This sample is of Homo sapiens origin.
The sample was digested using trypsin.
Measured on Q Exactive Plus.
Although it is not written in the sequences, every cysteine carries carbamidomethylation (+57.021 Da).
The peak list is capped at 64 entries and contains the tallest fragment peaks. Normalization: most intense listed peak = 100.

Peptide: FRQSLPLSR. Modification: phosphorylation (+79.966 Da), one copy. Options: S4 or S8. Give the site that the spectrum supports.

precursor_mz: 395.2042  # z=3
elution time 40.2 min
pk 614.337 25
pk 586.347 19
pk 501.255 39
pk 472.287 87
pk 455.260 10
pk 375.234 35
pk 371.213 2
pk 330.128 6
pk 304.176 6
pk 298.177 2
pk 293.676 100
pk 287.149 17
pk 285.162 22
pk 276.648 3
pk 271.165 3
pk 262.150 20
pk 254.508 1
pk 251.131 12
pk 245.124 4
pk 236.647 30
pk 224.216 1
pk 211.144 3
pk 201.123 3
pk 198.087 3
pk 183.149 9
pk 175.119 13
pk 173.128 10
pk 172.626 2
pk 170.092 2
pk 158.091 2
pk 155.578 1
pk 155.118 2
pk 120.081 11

The evidence from y_4++ at 236.647, y_3 at 375.234 and y_4 at 472.287 fits S4 and not S8. The modified residue is S4: FRQS[+79.9663]LPLSR.

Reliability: very strong
Peak labels: 120.08 F immonium, 158.09 y_1-NH3, 173.13 LS-CO internal, 175.12 y_1, 183.15 LP-CO internal, 201.12 LS internal, 211.14 LP internal, 236.65 y_4++, 245.12 y_2-NH3, 251.13 b_4-H3PO4++, 262.15 y_2, 287.15 b_2-NH3, 298.18 PLS internal, 304.18 b_2, 375.23 y_3, 455.26 y_4-NH3, 472.29 y_4, 501.26 b_4-H3PO4, 614.34 b_5-H3PO4